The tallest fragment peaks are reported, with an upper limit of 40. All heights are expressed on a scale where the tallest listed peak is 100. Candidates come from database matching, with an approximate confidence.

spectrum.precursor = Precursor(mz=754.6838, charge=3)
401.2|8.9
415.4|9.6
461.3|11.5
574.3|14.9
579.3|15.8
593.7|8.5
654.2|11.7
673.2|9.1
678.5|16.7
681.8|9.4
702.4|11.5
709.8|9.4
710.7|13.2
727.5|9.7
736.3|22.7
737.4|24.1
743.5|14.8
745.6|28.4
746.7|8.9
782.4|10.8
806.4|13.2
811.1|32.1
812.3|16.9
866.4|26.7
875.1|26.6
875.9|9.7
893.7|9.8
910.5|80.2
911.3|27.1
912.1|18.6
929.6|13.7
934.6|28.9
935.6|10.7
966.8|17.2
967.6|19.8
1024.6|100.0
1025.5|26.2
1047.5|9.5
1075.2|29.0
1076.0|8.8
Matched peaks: 593.7: y11(2+); 654.2: y6-H2O; 737.4: b14-H2O(2+); 782.4: y14(2+); 811.1: y15(2+); 875.1: y16(2+); 910.5: y17(2+); 966.8: y18(2+); 1024.6: y19(2+); 1075.2: y20(2+)
Possible identities:
#1 ITDIAQGFVMN[Deamidated]GENVEDHSGK - 70%
#2 ITDIAQGFVMNGEN[Deamidated]VEDHSGK - 15%
#3 something else - 15%
The fragments leave the site open.
Observed mass: 2261.030 Da

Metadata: The study's record names Bathymodiolus thermophilus and Bathymodiolus azoricus. Conditions of this sample: material: gill tissue. Proteins were proteolysed with trypsin. Fragment tolerance: 0.5 m/z.